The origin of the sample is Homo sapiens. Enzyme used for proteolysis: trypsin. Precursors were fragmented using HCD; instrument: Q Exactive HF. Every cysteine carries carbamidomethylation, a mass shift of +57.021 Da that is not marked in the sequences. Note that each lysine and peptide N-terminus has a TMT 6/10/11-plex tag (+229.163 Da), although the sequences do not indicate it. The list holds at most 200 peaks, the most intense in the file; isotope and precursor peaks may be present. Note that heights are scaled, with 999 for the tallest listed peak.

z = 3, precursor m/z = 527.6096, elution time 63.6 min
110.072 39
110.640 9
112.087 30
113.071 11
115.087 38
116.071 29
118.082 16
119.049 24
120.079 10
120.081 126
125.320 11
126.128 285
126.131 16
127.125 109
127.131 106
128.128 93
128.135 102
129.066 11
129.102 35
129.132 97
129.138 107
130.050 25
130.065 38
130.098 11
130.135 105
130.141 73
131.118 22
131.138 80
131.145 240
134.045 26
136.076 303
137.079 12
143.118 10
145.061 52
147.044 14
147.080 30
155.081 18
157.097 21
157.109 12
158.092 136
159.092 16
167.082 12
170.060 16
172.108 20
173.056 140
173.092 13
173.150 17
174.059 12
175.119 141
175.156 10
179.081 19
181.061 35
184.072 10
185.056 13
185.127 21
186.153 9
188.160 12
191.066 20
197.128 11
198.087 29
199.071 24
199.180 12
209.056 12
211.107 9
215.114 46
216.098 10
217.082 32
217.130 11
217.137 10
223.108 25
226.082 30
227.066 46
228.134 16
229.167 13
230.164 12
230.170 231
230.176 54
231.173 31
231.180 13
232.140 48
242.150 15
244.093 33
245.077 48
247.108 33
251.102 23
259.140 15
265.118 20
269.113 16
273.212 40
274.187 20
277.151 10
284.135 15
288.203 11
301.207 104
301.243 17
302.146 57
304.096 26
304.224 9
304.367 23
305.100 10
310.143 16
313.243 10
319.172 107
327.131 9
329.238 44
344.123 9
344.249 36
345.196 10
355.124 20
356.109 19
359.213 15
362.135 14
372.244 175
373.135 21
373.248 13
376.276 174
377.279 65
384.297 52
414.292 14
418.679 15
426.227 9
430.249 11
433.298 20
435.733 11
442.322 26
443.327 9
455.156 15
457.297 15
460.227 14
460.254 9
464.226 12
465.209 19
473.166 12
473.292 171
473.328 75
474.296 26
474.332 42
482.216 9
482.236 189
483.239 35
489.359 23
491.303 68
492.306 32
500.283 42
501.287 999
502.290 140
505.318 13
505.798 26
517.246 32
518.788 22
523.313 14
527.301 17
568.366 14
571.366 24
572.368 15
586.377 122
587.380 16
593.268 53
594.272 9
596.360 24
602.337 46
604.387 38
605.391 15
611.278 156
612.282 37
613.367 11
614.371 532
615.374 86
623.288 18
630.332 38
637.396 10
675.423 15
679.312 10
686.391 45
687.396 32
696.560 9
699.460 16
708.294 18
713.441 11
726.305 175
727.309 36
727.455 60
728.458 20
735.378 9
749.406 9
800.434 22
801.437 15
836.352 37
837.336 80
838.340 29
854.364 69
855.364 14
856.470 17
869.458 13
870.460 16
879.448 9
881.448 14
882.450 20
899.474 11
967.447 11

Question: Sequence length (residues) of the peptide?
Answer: It contains 12 residues.

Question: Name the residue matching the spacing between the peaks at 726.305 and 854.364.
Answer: A residue mass of 128.059, that of glutamine (Q), matches the observed gap of 128.059.

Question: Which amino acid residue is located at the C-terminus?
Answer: Arginine, i.e. R.

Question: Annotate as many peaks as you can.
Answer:
ion	m/z
y1 +R	175.119
y2 +G	232.140
y3 +S	319.172
y4 +Y	482.236
y5 +E	611.278
y6 +D	726.305
y7 +Q	854.364
y8 +L	967.447
b1 +A	301.207
b2 +A	372.244
b3 +E	501.287
b4 +L	614.371
b5 +L	727.455
y1-H2O	157.109
y1-NH3	158.092
y2-NH3	215.114
y3-NH3	302.146
y4-H2O	464.226
y4-NH3	465.209
y5-H2O	593.268
y6-H2O	708.294
y7-H2O	836.352
y7-NH3	837.336
y7-H2O++	418.679
b4-H2O	596.360
a1	273.212
a2	344.249
a3	473.292
a4	586.377
a5	699.460
int SG	145.061
int QD-CO	216.098
int DE-CO	217.082
int YS-CO	223.108
int DE-H2O	227.066
int LQ	242.150
int QD	244.093
int DE	245.077
int YS	251.102
int QDE-H2O	355.124
int QDE	373.135
R-NH3 immonium	112.087
Y immonium	136.076
tag ion	230.170
reporter	126.128
reporter	126.131
reporter	127.125
reporter	127.131
reporter	128.128
reporter	128.135
reporter	129.132
reporter	129.138
reporter	130.135
reporter	130.141
reporter	131.138
reporter	131.145
Y immonium 13C	137.079
tag ion 13C	231.173
b2 13C	373.248
a3 13C	474.296
y4 13C	483.239
b3 13C	502.290
a4 13C	587.380
y5-H2O 13C	594.272
y5 13C	612.282
b4 13C	615.374
y6 13C	727.309
b5 13C	728.458
y7-NH3 13C	838.340
y7 13C	855.364

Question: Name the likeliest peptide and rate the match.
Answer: AAELLQDEYSGR
ID confidence: 99%

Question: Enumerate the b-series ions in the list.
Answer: b1, b2, b3, b4 and b5.

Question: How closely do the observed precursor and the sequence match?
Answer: Expected m/z 527.6088; deviation +1.6 ppm.